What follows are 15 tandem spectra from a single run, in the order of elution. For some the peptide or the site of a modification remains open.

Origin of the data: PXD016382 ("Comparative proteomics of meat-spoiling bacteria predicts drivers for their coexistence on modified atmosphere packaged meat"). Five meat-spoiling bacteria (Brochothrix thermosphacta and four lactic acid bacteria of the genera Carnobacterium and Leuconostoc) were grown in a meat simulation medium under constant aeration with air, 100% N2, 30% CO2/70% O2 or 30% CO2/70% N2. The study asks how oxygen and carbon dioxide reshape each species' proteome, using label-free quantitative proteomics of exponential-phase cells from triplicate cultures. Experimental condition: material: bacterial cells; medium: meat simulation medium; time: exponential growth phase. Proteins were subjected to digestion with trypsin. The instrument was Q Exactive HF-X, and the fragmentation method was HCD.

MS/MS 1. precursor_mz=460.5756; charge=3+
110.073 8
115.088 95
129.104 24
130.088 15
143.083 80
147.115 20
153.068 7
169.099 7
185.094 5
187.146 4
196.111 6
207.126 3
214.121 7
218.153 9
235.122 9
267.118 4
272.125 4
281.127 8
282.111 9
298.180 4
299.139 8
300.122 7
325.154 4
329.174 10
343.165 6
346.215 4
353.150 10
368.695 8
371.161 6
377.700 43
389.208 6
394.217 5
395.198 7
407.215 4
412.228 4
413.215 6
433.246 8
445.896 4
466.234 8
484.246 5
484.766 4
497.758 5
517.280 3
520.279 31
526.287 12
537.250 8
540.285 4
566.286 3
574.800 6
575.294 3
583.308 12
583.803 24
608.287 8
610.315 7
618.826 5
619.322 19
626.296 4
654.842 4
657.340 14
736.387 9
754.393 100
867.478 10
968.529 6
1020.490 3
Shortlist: {"AAAN[Ammonia-loss]TTLPHSSGAAK": "75%"}
Identified fragments: {"147.12": "y_1", "218.15": "y_2", "346.22": "y_4", "433.25": "y_5", "520.28": "y_6", "657.34": "y_7", "329.17": "y_7++", "754.39": "y_8", "377.70": "y_8++", "867.48": "y_9", "968.53": "y_10", "484.77": "y_10++", "583.80": "y_12++", "619.32": "y_13++", "413.22": "y_13+++", "654.84": "y_14++", "143.08": "b_2", "214.12": "b_3", "129.10": "y_1-H2O", "130.09": "y_1-NH3", "736.39": "y_8-H2O", "368.70": "y_8-H2O++", "526.29": "y_11-H2O++", "574.80": "y_12-H2O++", "575.29": "y_12-NH3++", "610.32": "y_13-H2O++", "196.11": "b_3-H2O", "115.09": "a_2", "207.13": "int PH-CO", "235.12": "int PH", "282.11": "int N[Ammonia-loss]TT-H2O", "300.12": "int N[Ammonia-loss]TT", "371.16": "int AN[Ammonia-loss]TT", "537.25": "int PHSSGA", "110.07": "immonium H"}

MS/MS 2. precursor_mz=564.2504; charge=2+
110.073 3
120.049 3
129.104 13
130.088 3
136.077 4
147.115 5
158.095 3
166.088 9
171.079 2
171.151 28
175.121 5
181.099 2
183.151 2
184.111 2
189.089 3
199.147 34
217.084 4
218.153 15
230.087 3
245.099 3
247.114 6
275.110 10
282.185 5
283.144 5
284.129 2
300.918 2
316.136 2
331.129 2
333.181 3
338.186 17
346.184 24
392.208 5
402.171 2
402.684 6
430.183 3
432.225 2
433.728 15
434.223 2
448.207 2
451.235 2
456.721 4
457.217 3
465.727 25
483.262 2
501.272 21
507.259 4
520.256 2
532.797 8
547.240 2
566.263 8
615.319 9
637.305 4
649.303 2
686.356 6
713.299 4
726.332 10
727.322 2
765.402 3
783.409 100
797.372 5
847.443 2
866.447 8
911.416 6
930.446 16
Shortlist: {"TDNAYMQER": "75%"}
Identified fragments: {"175.12": "y_1", "432.23": "y_3", "726.33": "y_5", "797.37": "y_6", "911.42": "y_7", "217.08": "b_2", "331.13": "b_3", "402.17": "b_4", "158.10": "y_1-NH3", "189.09": "a_2", "136.08": "immonium Y"}

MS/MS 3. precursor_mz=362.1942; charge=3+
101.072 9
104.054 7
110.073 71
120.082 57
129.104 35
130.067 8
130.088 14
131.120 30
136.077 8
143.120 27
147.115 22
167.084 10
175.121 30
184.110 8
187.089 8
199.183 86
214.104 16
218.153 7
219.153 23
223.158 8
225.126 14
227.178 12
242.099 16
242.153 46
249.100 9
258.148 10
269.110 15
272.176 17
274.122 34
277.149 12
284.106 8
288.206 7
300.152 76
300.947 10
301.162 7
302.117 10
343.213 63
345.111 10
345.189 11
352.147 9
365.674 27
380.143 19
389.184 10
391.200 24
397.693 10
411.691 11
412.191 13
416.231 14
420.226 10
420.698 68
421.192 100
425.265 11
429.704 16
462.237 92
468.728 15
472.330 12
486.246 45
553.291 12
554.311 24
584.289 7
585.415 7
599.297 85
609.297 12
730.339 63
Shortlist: {"LLQMHATS[Formyl]R": "65%", "LLQMHAT[Formyl]SR": "25%"}
The doubt is over which residue is modified.
Identified fragments for the first candidate: {"175.12": "y_1", "391.20": "y_3", "462.24": "y_4", "599.30": "y_5", "300.15": "y_5++", "730.34": "y_6", "365.67": "y_6++", "429.70": "y_7++", "486.25": "y_8++", "227.18": "b_2", "420.70": "y_7-H2O++", "421.19": "y_7-NH3++", "199.18": "a_2", "242.15": "int LQ", "269.11": "int MH", "101.07": "immonium Q", "104.05": "immonium M", "110.07": "immonium H"}

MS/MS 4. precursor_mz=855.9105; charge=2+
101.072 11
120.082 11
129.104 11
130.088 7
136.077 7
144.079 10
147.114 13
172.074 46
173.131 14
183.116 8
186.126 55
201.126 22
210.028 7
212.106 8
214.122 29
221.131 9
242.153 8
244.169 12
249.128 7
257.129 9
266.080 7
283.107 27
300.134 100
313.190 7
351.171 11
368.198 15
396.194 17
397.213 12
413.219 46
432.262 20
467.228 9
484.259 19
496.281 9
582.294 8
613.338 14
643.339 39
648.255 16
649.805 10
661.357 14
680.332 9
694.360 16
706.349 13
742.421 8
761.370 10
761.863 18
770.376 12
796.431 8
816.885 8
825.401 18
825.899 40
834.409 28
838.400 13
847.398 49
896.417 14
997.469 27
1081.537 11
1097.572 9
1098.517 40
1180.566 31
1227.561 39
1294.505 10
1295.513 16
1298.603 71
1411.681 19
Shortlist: {"[Carbamyl]-QQIAETTSDFDREK": "90%"}
Bond coverage: 10 of 13
Identified fragments: {"147.11": "y_1", "432.26": "y_3", "694.36": "y_5", "896.42": "y_7", "997.47": "y_8", "1098.52": "y_9", "1227.56": "y_10", "1298.60": "y_11", "649.81": "y_11++", "1411.68": "y_12", "706.35": "y_12++", "770.38": "y_13++", "172.07": "b_1", "300.13": "b_2", "413.22": "b_3", "484.26": "b_4", "129.10": "y_1-H2O", "130.09": "y_1-NH3", "761.37": "y_13-H2O++", "761.86": "y_13-NH3++", "283.11": "b_2-NH3", "396.19": "b_3-NH3", "467.23": "b_4-NH3", "144.08": "a_1", "847.40": "p-NH3++", "242.15": "int QI", "313.19": "int QIA", "101.07": "immonium Q", "120.08": "immonium F"}

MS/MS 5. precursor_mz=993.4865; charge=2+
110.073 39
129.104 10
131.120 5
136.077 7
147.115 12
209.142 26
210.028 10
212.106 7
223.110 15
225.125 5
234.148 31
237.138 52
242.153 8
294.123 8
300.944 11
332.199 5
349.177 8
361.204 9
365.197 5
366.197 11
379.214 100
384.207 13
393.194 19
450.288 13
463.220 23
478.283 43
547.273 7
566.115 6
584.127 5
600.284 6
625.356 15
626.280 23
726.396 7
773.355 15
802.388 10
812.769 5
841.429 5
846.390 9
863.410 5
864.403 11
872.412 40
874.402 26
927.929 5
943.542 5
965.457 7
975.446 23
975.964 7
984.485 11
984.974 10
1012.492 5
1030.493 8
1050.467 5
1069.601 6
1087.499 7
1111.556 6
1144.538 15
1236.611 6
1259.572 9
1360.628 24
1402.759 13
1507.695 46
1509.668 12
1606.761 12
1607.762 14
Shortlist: {"LQHVFTDNGVTFYNDSK at M+1": "99%"}
Bond coverage: 15 of 16
Identified fragments: {"147.12": "y_1", "234.15": "y_2", "349.18": "y_3", "463.22": "y_4", "626.28": "y_5", "773.36": "y_6", "874.40": "y_7", "1030.49": "y_9", "1144.54": "y_10", "1259.57": "y_11", "1360.63": "y_12", "1507.70": "y_13", "1606.76": "y_14", "872.41": "y_15++", "242.15": "b_2", "379.21": "b_3", "478.28": "b_4", "625.36": "b_5", "726.40": "b_6", "841.43": "b_7", "1012.49": "b_9", "1111.56": "b_10", "129.10": "y_1-H2O", "863.41": "y_15-H2O++", "927.93": "y_16-NH3++", "225.13": "b_2-NH3", "361.20": "b_3-H2O", "547.27": "b_10-H2O++", "450.29": "a_4", "984.49": "p-NH3++", "209.14": "int HV-CO", "237.14": "int HV", "365.20": "int QHV", "384.21": "int HVF", "110.07": "immonium H", "136.08": "immonium Y", "1607.76": "y_14 13C"}

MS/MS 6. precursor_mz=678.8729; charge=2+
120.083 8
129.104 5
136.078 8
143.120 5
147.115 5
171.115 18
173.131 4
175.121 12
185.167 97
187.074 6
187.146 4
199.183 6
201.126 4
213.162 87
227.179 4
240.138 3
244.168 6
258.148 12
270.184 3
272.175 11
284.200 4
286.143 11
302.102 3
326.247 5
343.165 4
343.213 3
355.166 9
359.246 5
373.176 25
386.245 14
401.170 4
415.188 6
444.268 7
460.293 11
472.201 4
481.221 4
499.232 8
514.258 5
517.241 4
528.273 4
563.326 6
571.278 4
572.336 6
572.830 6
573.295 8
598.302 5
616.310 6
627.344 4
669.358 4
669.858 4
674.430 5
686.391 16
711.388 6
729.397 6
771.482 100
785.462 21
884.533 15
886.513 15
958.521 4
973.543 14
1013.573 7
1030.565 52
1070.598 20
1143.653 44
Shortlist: no confident match

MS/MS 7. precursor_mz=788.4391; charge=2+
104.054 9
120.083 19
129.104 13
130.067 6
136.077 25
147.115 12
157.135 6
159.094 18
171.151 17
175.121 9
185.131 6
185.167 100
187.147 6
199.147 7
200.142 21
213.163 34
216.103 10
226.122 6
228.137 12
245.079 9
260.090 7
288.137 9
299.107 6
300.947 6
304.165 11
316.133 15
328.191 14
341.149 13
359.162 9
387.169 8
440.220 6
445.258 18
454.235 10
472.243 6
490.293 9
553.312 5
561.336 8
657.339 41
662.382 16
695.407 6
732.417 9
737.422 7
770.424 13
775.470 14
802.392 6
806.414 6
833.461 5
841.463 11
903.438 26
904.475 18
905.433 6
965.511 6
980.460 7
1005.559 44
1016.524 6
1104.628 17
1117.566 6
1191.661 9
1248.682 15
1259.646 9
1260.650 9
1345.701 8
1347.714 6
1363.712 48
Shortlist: {"VIDGSVTELTATLEK": "99%"}
Bond coverage: 10 of 14
Identified fragments: {"147.12": "y_1", "490.29": "y_4", "561.34": "y_5", "662.38": "y_6", "775.47": "y_7", "1005.56": "y_9", "1104.63": "y_10", "1191.66": "y_11", "1248.68": "y_12", "1363.71": "y_13", "213.16": "b_2", "328.19": "b_3", "472.24": "b_5", "129.10": "y_1-H2O", "1345.70": "y_13-H2O", "454.24": "b_5-H2O", "185.17": "a_2", "260.09": "int DGS", "359.16": "int DGSV"}

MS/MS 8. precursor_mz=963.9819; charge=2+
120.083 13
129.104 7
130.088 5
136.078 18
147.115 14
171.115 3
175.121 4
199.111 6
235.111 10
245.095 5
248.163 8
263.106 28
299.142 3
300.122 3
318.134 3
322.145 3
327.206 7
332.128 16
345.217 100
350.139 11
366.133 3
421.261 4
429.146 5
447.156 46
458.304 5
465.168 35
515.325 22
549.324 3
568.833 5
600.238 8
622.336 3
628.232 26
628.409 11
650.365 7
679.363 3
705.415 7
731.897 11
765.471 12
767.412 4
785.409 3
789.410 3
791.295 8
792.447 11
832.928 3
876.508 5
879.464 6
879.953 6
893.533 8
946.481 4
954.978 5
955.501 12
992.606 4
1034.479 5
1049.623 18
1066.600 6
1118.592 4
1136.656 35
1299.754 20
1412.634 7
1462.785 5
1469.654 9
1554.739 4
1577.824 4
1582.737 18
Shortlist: {"[Formyl]-SFSDYYSGVQHIGIPTK": "75%", "S[Formyl]FSDYYSGVQHIGIPTK": "15%"}
The doubt is over which residue is modified.
Identified fragments for the first candidate: {"147.12": "y_1", "248.16": "y_2", "345.22": "y_3", "458.30": "y_4", "515.33": "y_5", "628.41": "y_6", "765.47": "y_7", "893.53": "y_8", "992.61": "y_9", "1049.62": "y_10", "1136.66": "y_11", "568.83": "y_11++", "650.37": "y_12++", "1462.79": "y_13", "731.90": "y_13++", "1577.82": "y_14", "789.41": "y_14++", "832.93": "y_15++", "263.11": "b_2", "350.14": "b_3", "465.17": "b_4", "628.23": "b_5", "791.30": "b_6", "1412.63": "b_12", "1469.65": "b_13", "1582.74": "b_14", "129.10": "y_1-H2O", "130.09": "y_1-NH3", "327.21": "y_3-H2O", "876.51": "y_8-NH3", "245.10": "b_2-H2O", "332.13": "b_3-H2O", "447.16": "b_4-H2O", "235.11": "a_2", "322.15": "a_3", "600.24": "a_5", "1554.74": "a_14", "954.98": "p-H2O++", "171.12": "int IG", "199.11": "int PT", "366.13": "int SDY", "421.26": "int HIGI", "120.08": "immonium F", "136.08": "immonium Y"}

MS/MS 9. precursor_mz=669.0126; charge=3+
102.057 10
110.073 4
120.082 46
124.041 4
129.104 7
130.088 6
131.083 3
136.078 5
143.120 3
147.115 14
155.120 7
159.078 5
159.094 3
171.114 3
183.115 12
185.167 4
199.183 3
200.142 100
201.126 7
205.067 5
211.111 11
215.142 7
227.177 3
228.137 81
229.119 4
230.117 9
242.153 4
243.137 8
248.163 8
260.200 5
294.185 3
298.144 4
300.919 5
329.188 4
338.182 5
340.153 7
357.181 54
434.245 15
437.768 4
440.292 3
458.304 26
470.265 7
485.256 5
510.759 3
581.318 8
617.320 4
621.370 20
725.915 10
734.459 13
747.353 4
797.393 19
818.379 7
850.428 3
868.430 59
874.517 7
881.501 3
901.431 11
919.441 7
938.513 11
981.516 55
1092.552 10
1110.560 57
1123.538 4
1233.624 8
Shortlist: {"LSHFFDATFGM[Oxidation]IYPTLK at M+1": "99%"}
Bond coverage: 12 of 16
Identified fragments: {"147.12": "y_1", "260.20": "y_2", "458.30": "y_4", "621.37": "y_5", "734.46": "y_6", "881.50": "y_7", "938.51": "y_8", "201.13": "b_2", "338.18": "b_3", "485.26": "b_4", "747.35": "b_6", "919.44": "b_8", "1123.54": "b_10", "129.10": "y_1-H2O", "130.09": "y_1-NH3", "440.29": "y_4-H2O", "874.52": "y_8-CH4SO", "183.12": "b_2-H2O", "901.43": "b_8-H2O", "110.07": "immonium H", "120.08": "immonium F", "136.08": "immonium Y"}

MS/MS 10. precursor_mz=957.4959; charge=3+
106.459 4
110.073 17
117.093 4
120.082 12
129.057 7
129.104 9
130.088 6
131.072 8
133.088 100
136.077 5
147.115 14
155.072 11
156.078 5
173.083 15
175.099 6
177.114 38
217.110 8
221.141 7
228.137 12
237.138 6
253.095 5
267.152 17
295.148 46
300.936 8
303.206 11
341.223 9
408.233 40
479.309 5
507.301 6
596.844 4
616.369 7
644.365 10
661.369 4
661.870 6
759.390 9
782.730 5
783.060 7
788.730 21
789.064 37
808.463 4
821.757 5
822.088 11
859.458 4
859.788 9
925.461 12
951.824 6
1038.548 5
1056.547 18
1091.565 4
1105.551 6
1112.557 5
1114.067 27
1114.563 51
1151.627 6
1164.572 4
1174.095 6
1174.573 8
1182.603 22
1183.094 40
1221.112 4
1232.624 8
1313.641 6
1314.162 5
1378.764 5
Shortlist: {"FFLVHN[Deamidated]GVIENYDELRDTYLQGVK": "90%"}
Bond coverage: 10 of 23
Identified fragments: {"147.12": "y_1", "303.21": "y_3", "808.46": "y_7", "596.84": "y_10++", "661.37": "y_11++", "1056.55": "y_18++", "1114.07": "y_19++", "1182.60": "y_20++", "821.76": "y_21+++", "295.15": "b_2", "408.23": "b_3", "507.30": "b_4", "644.37": "b_5", "759.39": "b_6", "129.10": "y_1-H2O", "130.09": "y_1-NH3", "1105.55": "y_19-NH3++", "267.15": "a_2", "479.31": "a_4", "616.37": "a_5", "951.82": "p-NH3+++", "110.07": "immonium H", "120.08": "immonium F", "136.08": "immonium Y", "661.87": "y_11++ 13C", "822.09": "y_21+++ 13C", "1114.56": "y_19++ 13C"}

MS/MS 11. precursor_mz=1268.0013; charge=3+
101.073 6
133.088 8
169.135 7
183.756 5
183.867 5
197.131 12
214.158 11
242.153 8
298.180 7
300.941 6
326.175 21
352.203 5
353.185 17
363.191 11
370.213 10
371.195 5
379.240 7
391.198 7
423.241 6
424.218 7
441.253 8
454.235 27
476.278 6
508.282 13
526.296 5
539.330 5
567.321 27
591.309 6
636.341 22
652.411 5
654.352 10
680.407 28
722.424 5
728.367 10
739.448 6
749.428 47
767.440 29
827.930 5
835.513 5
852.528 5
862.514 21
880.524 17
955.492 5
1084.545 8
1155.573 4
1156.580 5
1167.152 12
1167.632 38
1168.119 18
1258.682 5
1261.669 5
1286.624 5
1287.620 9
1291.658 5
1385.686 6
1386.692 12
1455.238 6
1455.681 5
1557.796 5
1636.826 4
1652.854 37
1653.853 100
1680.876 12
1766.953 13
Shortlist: no reliable match

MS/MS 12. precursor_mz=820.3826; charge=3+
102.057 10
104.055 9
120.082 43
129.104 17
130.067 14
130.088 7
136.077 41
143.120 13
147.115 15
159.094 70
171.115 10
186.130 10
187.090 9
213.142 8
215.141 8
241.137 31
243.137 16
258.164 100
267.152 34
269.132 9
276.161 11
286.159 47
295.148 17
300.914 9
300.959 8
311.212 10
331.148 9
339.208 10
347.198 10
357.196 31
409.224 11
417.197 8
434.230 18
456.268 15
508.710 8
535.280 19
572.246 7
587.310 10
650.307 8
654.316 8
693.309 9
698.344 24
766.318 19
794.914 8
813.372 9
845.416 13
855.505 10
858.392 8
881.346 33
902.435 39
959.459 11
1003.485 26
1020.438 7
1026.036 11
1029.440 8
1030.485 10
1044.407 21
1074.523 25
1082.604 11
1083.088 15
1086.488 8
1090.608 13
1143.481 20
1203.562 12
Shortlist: {"WVANDGVDYVLEATGFYTSAEK, carrying an aluminium ion in place of three protons (+23.958 Da) at an undetermined site": "90%"}
Identified fragments: {"147.12": "y_1", "276.16": "y_2", "347.20": "y_3", "434.23": "y_4", "535.28": "y_5", "698.34": "y_6", "845.42": "y_7", "902.44": "y_8", "1003.49": "y_9", "1074.52": "y_10", "1203.56": "y_11", "286.16": "b_2", "357.20": "b_3", "766.32": "b_7", "881.35": "b_8", "1044.41": "b_9", "1143.48": "b_10", "129.10": "y_1-H2O", "130.09": "y_1-NH3", "258.16": "a_2", "143.12": "int VA-CO", "171.12": "int VA", "215.14": "int LE-CO", "243.14": "int LE", "102.06": "immonium E", "120.08": "immonium F", "136.08": "immonium Y", "159.09": "immonium W"}

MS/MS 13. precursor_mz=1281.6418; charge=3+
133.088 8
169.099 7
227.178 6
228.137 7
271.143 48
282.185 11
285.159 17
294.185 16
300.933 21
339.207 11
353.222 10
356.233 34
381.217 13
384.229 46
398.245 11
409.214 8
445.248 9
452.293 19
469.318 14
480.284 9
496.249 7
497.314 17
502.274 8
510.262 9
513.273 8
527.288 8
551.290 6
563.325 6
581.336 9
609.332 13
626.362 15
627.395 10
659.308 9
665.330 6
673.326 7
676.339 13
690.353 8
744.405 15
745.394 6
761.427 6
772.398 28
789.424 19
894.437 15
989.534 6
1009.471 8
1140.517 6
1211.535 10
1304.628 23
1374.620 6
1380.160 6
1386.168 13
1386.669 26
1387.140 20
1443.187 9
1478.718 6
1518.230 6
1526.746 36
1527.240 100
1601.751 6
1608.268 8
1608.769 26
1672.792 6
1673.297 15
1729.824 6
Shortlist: {"VGNLIEYPAIYPN[Deamidated]MTALEHLNLYAMDTQNAADFK at M+1": "45%", "VGNLIEYPAIYPNMTALEHLNLYAMDTQNAADFK at M+2": "40%", "VGNLIEYPAIYPNMTALEHLN[Deamidated]LYAMDTQNAADFK at M+1": "5%"}
Deamidation and a 13C precursor both add about 1 Da.
Identified fragments for the first candidate: {"294.19": "y_2", "409.21": "y_3", "551.29": "y_5", "665.33": "y_6", "894.44": "y_8", "1009.47": "y_9", "1140.52": "y_10", "1211.54": "y_11", "1374.62": "y_12", "1601.75": "y_14", "1386.67": "y_24++", "1443.19": "y_25++", "1478.72": "y_26++", "1527.24": "y_27++", "1608.77": "y_28++", "1673.30": "y_29++", "1729.82": "y_30++", "271.14": "b_3", "384.23": "b_4", "497.31": "b_5", "626.36": "b_6", "789.42": "b_7", "1518.23": "y_27-H2O++", "480.28": "b_5-NH3", "609.33": "b_6-NH3", "772.40": "b_7-NH3", "356.23": "a_4", "469.32": "a_5", "761.43": "a_7", "169.10": "int PA", "227.18": "int LI", "228.14": "int NL", "282.19": "int PAI", "285.16": "int GNL", "398.25": "int GNLI", "445.25": "int YPAI"}

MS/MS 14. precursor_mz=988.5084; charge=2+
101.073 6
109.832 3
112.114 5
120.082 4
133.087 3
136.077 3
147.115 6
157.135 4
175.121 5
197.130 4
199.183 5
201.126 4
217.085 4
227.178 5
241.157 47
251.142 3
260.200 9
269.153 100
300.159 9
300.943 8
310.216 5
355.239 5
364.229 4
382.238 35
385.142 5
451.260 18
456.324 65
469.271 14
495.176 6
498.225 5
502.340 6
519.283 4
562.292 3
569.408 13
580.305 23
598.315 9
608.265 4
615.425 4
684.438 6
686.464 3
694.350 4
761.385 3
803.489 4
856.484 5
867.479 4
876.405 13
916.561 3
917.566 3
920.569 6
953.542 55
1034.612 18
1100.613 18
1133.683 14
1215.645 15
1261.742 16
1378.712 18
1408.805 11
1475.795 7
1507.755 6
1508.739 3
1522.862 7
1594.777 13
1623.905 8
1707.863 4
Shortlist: {"[Delta:H(2)C(2)]-ELLSEYDFPGDDIPVLK": "90%"}
Bond coverage: 13 of 16
Identified fragments: {"147.12": "y_1", "260.20": "y_2", "456.32": "y_4", "569.41": "y_5", "684.44": "y_6", "856.48": "y_8", "953.54": "y_9", "1100.61": "y_10", "1215.65": "y_11", "1378.71": "y_12", "1507.76": "y_13", "1594.78": "y_14", "1707.86": "y_15", "269.15": "b_2", "382.24": "b_3", "469.27": "b_4", "598.32": "b_5", "761.39": "b_6", "876.41": "b_7", "251.14": "b_2-H2O", "364.23": "b_3-H2O", "451.26": "b_4-H2O", "580.31": "b_5-H2O", "241.16": "a_2", "197.13": "int PV", "199.18": "int LL-CO", "201.13": "int LS", "217.09": "int SE", "227.18": "int LL", "310.22": "int IPV", "385.14": "int PGDD", "495.18": "int SEYD", "498.23": "int PGDDI", "120.08": "immonium F", "136.08": "immonium Y"}

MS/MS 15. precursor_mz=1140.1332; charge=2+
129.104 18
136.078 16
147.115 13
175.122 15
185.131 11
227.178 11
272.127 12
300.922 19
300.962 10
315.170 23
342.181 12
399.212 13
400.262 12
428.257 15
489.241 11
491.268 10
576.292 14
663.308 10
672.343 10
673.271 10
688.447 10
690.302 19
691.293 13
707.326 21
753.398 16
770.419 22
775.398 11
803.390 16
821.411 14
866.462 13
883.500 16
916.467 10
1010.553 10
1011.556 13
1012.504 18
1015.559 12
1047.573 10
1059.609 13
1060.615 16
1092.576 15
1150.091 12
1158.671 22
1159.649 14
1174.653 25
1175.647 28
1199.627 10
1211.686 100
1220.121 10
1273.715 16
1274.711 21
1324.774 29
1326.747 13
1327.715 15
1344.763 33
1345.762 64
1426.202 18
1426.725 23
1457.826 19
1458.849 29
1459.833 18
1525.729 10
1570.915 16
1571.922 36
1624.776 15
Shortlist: {"MAYNNILIAVDGSEVSNLLIK at M+2": "90%"}
Bond coverage: 7 of 20
Identified fragments: {"147.12": "y_1", "1059.61": "y_10", "1174.65": "y_11", "1273.72": "y_12", "1344.76": "y_13", "1457.83": "y_14", "1570.92": "y_15", "707.33": "b_6", "129.10": "y_1-H2O", "1326.75": "y_13-H2O", "1327.72": "y_13-NH3", "690.30": "b_6-NH3", "803.39": "b_7-NH3", "916.47": "b_8-NH3", "272.13": "int VDG", "315.17": "int SNL", "342.18": "int NNI", "428.26": "int SNLL", "136.08": "immonium Y", "1060.62": "y_10 13C", "1175.65": "y_11 13C", "1274.71": "y_12 13C", "1345.76": "y_13 13C", "1571.92": "y_15 13C"}